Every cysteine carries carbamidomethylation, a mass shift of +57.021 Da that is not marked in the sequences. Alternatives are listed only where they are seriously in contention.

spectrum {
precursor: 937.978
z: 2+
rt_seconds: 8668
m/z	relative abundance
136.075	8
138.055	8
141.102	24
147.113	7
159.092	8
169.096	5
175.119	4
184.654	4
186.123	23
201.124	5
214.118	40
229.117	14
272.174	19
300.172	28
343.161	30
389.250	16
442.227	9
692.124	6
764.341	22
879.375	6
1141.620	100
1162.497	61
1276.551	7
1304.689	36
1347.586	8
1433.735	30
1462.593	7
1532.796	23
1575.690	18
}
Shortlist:
1) NVEVEYPENAILDLTR (prob. 0.90)
Chemical formula: C82H131N21O29 | Monoisotopic mass: 1873.9422 Da | Matched intensity: 59% | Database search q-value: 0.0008 | Neutral mass: 1873.941 Da | Termini: one end was not made by the enzyme
Peak labels:
175.119 → y1
389.250 → y3
1141.620 → y10
1304.689 → y11
1433.735 → y12
1532.796 → y13
214.118 → b2
343.161 → b3
442.227 → b4
186.123 → a2
201.124 → internal-VE-CO
229.117 → internal-VE
136.075 → Imm-Y

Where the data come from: The sample was digested using trypsin. MS/MS acquired on Q Exactive Plus.